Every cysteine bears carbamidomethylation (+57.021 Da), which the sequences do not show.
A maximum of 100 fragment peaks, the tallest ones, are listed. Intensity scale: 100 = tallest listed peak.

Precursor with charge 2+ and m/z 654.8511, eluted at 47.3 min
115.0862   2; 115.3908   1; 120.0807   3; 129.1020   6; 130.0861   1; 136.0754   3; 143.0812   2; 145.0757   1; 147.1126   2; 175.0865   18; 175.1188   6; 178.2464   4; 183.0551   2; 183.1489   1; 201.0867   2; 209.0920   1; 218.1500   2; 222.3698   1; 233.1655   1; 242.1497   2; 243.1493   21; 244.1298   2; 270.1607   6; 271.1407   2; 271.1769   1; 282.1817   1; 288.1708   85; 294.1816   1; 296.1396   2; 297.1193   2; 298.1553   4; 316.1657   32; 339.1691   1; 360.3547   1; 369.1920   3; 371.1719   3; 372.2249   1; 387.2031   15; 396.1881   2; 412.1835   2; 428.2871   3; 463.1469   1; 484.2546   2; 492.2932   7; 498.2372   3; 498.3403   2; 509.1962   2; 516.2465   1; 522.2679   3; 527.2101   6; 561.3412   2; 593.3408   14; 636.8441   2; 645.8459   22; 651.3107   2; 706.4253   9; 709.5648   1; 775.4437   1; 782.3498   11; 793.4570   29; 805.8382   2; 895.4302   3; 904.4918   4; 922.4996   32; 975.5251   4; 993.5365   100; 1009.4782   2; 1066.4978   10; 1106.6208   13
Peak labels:
ion	m/z
y9	993.5365
a2	288.1708
b2	316.1657
y8	922.4996
y7	793.4570
precursor-H2O++	645.8459
a1	175.0865
b3	387.2031
y5	593.3408
y10	1106.6208
y6	706.4253
y4	492.2932
y1	175.1188
y9-H2O	975.5251
b2-H2O	298.1553
y8-H2O	904.4918
b3-H2O	369.1920
b4-H2O	498.2372
immonium F	120.0807
internal-AE	201.0867
y2-NH3	271.1769
b4	516.2465
y7-H2O	775.4437
Ranked matches: {"W[+15.9949]LAESLTGFIR": "90%"}
Modifications: oxidation on W1
Monoisotopic mass: 1307.6874 Da
Precursor mass error: +0.2 ppm
Explained intensity: 75%
Bonds covered: 8 of 10
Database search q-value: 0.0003

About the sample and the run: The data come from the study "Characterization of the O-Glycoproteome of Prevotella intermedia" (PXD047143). Taxonomy: Prevotella intermedia ATCC 25611 = DSM 20706. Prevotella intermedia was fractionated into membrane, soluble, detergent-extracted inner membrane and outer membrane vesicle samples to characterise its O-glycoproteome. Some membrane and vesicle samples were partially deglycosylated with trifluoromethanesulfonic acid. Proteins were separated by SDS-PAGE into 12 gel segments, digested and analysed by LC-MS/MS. Sample conditions: strain: ATCC 25611. Proteolysis was carried out with trypsin. The instrument in this experiment was Orbitrap Fusion Lumos.